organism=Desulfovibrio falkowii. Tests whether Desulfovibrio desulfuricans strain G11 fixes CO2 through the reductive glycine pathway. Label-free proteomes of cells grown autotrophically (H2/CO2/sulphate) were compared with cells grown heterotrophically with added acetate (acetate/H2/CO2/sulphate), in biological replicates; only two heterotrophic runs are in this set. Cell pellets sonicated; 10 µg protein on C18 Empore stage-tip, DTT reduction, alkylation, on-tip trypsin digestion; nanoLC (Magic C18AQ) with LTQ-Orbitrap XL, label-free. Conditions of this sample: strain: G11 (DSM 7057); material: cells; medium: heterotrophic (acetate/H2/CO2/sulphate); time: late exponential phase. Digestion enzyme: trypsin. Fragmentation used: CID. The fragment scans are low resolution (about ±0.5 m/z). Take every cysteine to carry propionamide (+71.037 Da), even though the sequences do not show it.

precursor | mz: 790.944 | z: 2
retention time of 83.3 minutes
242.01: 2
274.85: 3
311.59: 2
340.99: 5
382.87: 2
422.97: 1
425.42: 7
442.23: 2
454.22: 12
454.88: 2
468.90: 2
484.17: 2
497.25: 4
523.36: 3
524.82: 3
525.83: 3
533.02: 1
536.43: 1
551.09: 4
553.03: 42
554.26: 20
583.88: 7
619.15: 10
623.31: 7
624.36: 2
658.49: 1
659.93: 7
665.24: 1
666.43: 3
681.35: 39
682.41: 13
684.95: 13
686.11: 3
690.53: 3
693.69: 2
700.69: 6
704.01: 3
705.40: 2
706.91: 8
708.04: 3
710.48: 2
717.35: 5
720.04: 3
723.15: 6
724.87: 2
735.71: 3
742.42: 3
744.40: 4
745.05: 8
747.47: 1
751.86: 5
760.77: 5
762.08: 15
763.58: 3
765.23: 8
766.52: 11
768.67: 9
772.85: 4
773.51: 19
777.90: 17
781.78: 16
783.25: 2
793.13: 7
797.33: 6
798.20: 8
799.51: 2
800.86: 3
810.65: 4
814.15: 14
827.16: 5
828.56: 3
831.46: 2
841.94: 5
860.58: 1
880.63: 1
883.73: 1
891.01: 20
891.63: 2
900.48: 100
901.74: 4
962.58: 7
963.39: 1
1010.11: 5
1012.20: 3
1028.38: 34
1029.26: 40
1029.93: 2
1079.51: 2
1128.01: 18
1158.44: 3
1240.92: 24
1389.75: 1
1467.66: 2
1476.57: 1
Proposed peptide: VLQLVQPLASDGNAR
P(correct): 99%
Close rivals: none in contention
Mods: none; Elemental formula: C68H117N21O22; Matched intensity: 40%; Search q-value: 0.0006; Protein match: Tetratricopeptide repeat protein (Defa_07110, A0ABQ0E660); Protein's organism: Desulfovibrio falkowii
Interpreted peaks: b3 (340.99) | b4 (454.22) | b5 (553.03) | y6 (619.15) | b6 (681.35) | b6 M+1 (682.41) | y13^2 (684.95) | prec-H2O^2 (781.78) | y9 (900.48) | b9 (962.58) | b9 M+1 (963.39) | y10 (1028.38)